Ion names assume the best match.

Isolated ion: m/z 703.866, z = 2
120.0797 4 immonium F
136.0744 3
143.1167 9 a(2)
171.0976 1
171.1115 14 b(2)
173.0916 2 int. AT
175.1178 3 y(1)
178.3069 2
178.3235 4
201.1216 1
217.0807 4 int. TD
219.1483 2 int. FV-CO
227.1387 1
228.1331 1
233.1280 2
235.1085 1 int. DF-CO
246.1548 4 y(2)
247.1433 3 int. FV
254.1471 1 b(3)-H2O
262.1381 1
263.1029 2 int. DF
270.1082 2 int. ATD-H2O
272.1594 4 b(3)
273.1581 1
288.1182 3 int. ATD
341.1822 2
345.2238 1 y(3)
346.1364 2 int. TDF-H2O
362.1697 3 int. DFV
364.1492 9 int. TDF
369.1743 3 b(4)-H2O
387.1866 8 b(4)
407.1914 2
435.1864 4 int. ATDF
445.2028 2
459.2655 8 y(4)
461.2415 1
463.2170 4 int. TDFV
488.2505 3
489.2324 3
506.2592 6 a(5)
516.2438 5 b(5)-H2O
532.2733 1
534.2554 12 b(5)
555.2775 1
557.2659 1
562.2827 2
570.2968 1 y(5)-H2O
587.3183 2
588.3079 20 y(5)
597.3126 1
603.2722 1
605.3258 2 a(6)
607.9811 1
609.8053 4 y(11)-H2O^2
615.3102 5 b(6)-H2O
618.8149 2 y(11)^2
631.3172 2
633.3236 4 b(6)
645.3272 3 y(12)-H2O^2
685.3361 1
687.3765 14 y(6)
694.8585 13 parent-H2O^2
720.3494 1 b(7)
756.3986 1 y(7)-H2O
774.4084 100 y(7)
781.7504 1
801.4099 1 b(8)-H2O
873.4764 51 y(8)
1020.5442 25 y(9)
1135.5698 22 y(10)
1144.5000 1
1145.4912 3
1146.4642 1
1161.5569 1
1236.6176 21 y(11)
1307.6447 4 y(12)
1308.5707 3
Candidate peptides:
1) VATDFVSVENVAR (0.99)
Modifications: none | Calculated mass: 1405.7201 Da | Share of listed intensity explained: 89% | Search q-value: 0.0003 | Order not fixed by the main ion series: none

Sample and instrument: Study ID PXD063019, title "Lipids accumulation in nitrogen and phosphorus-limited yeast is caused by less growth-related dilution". Species in the dataset: Yarrowia lipolytica and Rhodotorula toruloides. The sample: strain: IFO0880; material: cells; method: label-free data-dependent acquisition, Orbitrap Fusion Lumos. The proteins had been digested by trypsin. Dissociation method: HCD.